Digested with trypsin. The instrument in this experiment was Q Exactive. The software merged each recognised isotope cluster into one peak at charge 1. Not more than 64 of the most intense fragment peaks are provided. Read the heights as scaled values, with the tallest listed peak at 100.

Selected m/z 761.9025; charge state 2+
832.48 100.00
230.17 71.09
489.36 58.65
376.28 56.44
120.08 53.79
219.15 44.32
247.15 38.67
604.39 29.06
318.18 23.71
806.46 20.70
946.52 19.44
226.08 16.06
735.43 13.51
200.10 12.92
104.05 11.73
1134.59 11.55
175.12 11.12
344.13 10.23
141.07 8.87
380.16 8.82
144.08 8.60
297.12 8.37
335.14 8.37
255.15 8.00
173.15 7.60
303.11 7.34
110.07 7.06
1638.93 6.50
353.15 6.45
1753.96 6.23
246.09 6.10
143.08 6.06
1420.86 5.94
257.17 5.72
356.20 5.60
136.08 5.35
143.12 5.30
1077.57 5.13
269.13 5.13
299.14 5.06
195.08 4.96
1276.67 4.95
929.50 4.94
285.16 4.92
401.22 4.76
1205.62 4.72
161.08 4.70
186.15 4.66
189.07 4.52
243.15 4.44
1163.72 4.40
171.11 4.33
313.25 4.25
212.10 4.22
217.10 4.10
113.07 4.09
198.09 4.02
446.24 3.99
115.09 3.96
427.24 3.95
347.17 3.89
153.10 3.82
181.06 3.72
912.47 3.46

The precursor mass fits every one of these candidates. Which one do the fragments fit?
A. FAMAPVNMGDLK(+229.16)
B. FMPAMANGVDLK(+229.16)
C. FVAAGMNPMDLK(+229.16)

C
Counting the matched b and y ions gives 3 for A, 3 for B and 13 for C.

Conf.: 0.99
Peak assignments:
* 104.05 = imm M
* 115.09 = internal-AA-CO
* 120.08 = imm F
* 143.08 = internal-AA
* 143.12 = internal-VA-CO
* 161.08 = internal-GM-CO
* 171.11 = internal-VA
* 189.07 = internal-GM
* 200.10 = internal-AAG
* 212.10 = internal-NP
* 219.15 = a(2)
* 230.17 = intact tag
* 246.09 = internal-MN
* 247.15 = b(2)
* 303.11 = internal-GMN
* 318.18 = b(3)
* 344.13 = internal-PMD
* 376.28 = y(1)
* 446.24 = b(5)
* 489.36 = y(2)
* 604.39 = y(3)
* 735.43 = y(4)
* 832.48 = y(5)
* 929.50 = y(6)-NH3
* 946.52 = y(6)
* 1077.57 = y(7)
* 1134.59 = y(8)
* 1205.62 = y(9)
* 1276.67 = y(10)